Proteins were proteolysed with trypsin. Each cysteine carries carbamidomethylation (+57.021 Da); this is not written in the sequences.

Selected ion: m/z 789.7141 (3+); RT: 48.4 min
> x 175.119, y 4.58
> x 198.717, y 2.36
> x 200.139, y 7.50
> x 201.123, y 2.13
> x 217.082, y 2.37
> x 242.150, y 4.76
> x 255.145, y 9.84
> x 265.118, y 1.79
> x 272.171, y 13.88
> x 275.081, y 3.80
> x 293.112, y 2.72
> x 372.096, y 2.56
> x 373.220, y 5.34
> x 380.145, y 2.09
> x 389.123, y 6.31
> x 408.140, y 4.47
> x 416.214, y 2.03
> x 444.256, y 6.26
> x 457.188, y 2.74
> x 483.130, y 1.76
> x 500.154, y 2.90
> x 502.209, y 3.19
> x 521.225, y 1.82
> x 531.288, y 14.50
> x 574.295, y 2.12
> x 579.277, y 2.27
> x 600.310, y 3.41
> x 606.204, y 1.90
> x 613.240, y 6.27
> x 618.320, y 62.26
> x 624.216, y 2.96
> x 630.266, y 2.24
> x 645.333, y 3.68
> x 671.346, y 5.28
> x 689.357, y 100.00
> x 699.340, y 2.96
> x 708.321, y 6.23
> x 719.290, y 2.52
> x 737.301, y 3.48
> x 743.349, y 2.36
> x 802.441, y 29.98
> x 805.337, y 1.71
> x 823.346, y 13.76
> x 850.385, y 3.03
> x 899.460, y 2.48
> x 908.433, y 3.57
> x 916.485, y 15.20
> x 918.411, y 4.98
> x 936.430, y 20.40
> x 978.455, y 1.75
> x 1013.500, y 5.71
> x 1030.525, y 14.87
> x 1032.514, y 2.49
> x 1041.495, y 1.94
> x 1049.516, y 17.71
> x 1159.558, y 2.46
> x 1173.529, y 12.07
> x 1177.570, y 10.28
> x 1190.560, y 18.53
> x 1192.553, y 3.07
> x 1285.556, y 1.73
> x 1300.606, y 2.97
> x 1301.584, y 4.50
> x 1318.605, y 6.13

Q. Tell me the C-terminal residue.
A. Arginine, R.

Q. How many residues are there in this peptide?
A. Number of residues: 21.

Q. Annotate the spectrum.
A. 689.357 (y7), 618.320 (y6), 802.441 (y8), 936.430 (b8), 1190.560 (y11), 1049.516 (b9), 916.485 (y9), 1030.525 (y10), 531.288 (y5), 272.171 (y2), 823.346 (b7), 1173.529 (y11-NH3), 1177.570 (b10), 255.145 (y2-NH3), 200.139 (b2), 389.123 (CNN internal), 444.256 (y4), 708.321 (b6), 1318.605 (y12), 1013.500 (y10-NH3), 373.220 (y3), 671.346 (y7-H2O), 918.411 (b8-H2O), 242.150 (LQ internal), 175.119 (y1), 1301.584 (y12-NH3), 408.140 (YED internal), 275.081 (CN internal), 908.433 (a8), 600.310 (y6-H2O), 502.209 (CNNL internal), 1300.606 (y12-H2O), 293.112 (EY internal), 899.460 (y9-NH3), 1159.558 (b10-H2O), 217.082 (SE internal), 579.277 (b5), 380.145 (SEY internal), 416.214 (b4), 521.225 (YEDL internal), 265.118 (EY-CO internal), 805.337 (b7-H2O)

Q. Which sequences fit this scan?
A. AKSEYEDLLQCNNLASSATPR
Posterior probability: 99%
Also possible: none